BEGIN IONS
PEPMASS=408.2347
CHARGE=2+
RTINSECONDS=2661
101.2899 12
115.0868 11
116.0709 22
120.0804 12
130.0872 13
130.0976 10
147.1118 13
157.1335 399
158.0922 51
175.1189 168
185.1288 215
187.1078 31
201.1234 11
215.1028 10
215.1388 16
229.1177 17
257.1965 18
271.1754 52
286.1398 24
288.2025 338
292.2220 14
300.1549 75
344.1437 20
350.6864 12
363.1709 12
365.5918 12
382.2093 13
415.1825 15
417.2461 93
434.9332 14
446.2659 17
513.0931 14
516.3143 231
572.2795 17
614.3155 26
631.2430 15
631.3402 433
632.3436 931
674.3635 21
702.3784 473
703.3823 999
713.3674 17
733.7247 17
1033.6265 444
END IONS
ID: IADVELR
Posterior probability: 0.99
Modified residues: none; Calculated monoisotopic mass: 814.4549 Da; Mass error: -0.0 ppm; Bond coverage: 6 of 6
Ions assigned:
175.1189 → y1+
288.2025 → y2+
417.2461 → y3+
516.3143 → y4+
631.3402 → y5+
702.3784 → y6+
185.1288 → b2+
300.1549 → b3+
158.0922 → y1-NH3+
271.1754 → y2-NH3+
614.3155 → y5-NH3+
157.1335 → a2+
187.1078 → internal-DV-CO
201.1234 → internal-VE-CO
215.1028 → internal-DV
229.1177 → internal-VE
286.1398 → internal-ADV
344.1437 → internal-DVE
415.1825 → internal-ADVE

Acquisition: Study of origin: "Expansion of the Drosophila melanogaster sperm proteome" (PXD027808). The sample comes from Drosophila melanogaster. Experimental condition: strain: w1118; material: sperm from seminal vesicles; time: 7 days old; medium: cornmeal medium. Proteolysis: trypsin. MS/MS acquired on Q Exactive.